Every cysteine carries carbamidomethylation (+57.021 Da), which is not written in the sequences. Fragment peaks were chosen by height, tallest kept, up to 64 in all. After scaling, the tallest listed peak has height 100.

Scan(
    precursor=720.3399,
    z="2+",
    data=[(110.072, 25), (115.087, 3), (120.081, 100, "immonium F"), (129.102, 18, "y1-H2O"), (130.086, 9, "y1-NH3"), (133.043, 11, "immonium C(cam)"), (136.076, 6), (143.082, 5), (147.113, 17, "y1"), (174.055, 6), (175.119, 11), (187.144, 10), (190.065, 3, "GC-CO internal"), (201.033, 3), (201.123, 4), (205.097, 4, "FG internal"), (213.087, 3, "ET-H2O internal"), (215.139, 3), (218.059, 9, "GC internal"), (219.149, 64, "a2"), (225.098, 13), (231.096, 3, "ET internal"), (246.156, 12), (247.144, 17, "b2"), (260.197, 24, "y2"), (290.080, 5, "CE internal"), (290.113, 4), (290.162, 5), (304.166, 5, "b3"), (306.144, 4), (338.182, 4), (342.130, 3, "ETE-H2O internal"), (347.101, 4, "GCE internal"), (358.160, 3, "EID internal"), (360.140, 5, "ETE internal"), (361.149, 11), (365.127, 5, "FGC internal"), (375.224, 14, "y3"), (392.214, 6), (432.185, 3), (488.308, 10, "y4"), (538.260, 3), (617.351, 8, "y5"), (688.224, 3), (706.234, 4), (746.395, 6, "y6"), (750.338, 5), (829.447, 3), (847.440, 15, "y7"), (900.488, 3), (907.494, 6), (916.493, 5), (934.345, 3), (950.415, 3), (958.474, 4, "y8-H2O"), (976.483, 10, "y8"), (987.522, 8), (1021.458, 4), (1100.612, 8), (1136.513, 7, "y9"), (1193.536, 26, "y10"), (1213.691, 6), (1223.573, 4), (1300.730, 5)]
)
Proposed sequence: VFGCETEEIDLK (prob. 99%)
Modifications: only the fixed ones; Formula: C62H98N14O23S; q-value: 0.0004; Residues the ladder does not order: V1-F2

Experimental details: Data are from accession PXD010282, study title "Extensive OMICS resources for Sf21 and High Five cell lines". Species in the dataset: Spodoptera frugiperda and Trichoplusia ni. Recorded for this sample: strain: Sf21; material: cells; extract: tryptic peptides, high pH reversed-phase prefractionated; method: MaxQuant Andromeda peak list, HCD FTMS. The digesting enzyme was trypsin. Fragments with a clear isotope pattern were recalculated as singly charged ions.